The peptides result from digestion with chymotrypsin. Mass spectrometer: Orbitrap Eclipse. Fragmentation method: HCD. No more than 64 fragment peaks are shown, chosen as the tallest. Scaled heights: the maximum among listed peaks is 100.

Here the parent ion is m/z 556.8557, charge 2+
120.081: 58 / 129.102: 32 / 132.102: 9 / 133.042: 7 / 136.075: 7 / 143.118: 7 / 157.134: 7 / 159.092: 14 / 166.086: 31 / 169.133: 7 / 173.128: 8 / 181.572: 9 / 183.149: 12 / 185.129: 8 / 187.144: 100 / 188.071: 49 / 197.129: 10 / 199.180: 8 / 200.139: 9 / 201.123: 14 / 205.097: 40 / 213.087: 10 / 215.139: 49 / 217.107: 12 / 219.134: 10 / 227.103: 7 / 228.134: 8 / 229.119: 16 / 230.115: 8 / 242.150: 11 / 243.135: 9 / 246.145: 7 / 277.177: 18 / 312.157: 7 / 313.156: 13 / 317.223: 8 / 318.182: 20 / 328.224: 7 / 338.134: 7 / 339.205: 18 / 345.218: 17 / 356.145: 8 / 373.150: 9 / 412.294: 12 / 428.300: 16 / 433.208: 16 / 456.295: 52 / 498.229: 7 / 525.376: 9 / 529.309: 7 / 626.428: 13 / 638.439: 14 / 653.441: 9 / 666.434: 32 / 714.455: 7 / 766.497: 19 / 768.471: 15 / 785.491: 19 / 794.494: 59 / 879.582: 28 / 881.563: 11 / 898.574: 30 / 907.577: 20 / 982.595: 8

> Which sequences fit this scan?
TLIAKVIQNL (99%)

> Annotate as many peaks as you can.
[(132.102, "y1"), (246.145, "y2"), (714.455, "y6"), (785.491, "y7"), (898.574, "y8"), (215.139, "b2"), (328.224, "b3"), (626.428, "b6"), (228.134, "y2-18"), (229.119, "y2-17"), (768.471, "y7-17"), (197.129, "b2-18"), (187.144, "a2"), (412.294, "int. IAKV")]